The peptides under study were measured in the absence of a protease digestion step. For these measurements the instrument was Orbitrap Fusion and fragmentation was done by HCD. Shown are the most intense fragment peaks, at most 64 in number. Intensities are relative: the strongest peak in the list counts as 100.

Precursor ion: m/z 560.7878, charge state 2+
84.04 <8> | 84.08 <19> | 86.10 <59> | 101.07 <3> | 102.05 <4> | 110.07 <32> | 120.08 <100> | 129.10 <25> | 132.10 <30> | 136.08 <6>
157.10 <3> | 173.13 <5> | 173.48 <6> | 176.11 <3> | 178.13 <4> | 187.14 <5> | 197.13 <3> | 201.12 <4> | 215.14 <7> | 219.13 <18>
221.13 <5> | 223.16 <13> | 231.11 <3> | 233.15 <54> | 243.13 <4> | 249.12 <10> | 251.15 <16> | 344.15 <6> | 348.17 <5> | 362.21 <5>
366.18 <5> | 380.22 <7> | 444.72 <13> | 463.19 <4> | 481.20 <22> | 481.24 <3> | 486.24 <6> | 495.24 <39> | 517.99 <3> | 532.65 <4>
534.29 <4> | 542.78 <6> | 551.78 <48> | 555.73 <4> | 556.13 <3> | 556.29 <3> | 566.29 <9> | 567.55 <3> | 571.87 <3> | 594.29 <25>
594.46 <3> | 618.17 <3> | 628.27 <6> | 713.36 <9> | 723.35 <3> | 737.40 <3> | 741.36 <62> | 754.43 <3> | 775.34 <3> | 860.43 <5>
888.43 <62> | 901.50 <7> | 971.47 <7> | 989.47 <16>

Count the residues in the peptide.
9 residues.

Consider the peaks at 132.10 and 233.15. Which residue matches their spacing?
A gap of 101.05 fits threonine (T), residue mass 101.05.

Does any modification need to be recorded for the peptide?
No reportable modification.

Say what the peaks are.
132.10 [y1 +L] | 233.15 [y2 +T] | 380.22 [y3 +F] | 251.15 [b2 +HL] | 366.18 [b3 +D] | 481.20 [b4 +D] | 594.29 [b5 +L] | 741.36 [b6 +F] | 888.43 [b7 +F] | 444.72 [b7++] | 989.47 [b8 +T] | 495.24 [b8++] | 215.14 [y2-H2O] | 362.21 [y3-H2O] | 348.17 [b3-H2O] | 463.19 [b4-H2O] | 723.35 [b6-H2O] | 971.47 [b8-H2O] | 486.24 [b8-H2O++] | 223.16 [a2] | 566.29 [a5] | 713.36 [a6] | 860.43 [a7] | 551.78 [precursor-H2O++] | 221.13 [internal FT-CO] | 231.11 [internal FT-H2O] | 249.12 [internal FT] | 344.15 [internal LDD] | 86.10 [imm(L/I)] | 110.07 [imm(H)] | 120.08 [imm(F)]

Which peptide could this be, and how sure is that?
  HLDDLFFTL, very high

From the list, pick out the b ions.
b2, b3, b4, b5, b6, b7 and b8.

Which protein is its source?
Nephrocystin-4 (NPHP4, O75161), residues 240 to 248.

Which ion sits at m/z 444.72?
The ion b7++ gives the peak at m/z 444.72; it corresponds to the first 7 residues (HLDDLFF), charge 2+.

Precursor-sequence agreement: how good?
The computed m/z is 560.7873; the error is therefore +0.9 ppm.